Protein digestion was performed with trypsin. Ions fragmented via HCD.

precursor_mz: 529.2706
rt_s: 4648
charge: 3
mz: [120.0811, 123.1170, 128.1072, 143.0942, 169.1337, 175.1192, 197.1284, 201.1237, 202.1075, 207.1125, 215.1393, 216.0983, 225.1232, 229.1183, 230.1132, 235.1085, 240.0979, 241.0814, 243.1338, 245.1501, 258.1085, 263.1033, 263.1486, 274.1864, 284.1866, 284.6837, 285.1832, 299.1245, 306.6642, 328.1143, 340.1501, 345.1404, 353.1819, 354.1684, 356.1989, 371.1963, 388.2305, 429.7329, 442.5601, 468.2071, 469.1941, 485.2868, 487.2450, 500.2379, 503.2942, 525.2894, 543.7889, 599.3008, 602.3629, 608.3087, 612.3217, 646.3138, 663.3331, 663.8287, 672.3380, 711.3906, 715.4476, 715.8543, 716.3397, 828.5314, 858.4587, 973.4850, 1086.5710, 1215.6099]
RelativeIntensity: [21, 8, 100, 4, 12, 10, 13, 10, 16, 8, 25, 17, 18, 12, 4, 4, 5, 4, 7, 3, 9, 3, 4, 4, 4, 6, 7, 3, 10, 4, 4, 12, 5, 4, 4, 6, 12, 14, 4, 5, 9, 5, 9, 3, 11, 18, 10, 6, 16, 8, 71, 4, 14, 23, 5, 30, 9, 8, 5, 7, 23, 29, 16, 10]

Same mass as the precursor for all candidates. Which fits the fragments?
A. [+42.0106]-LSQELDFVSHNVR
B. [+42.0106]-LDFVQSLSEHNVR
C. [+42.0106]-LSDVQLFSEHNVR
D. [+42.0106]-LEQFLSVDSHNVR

A
In terms of matched b and y ions, the counts are 22 for A, 6 for B, 8 for C and 8 for D.

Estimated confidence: 90%
Marked peaks: 128.1072 = a1+, 612.3217 = y5+, 711.3906 = y6+, 973.4850 = y8+, 215.1393 = a2+, 663.8287 = y11-NH3++, 858.4587 = y7+, 120.0811 = imm(F), 225.1232 = b2-H2O+, 525.2894 = y4+, 216.0983 = SQ internal, 1086.5710 = y9+, 429.7329 = y7++, 663.3331 = y11-H2O++, 229.1183 = LD internal, 388.2305 = y3+, 345.1404 = SQE internal, 175.1192 = y1+, 1215.6099 = y10+, 543.7889 = y9++, 306.6642 = y5++, 201.1237 = LD-CO internal, 258.1085 = QE internal, 487.2450 = y8++, 608.3087 = y10++, 715.8543 = y12++, 243.1338 = b2+, 371.1963 = b3+, 599.3008 = y10-H2O++, 672.3380 = y11++, 353.1819 = b3-H2O+, 240.0979 = QE-H2O internal, 356.1989 = y6++, 230.1132 = QE-CO internal, 274.1864 = y2+, 263.1486 = y4++, 235.1085 = DF-CO internal, 354.1684 = b3-NH3+, 263.1033 = DF internal, 500.2379 = b4+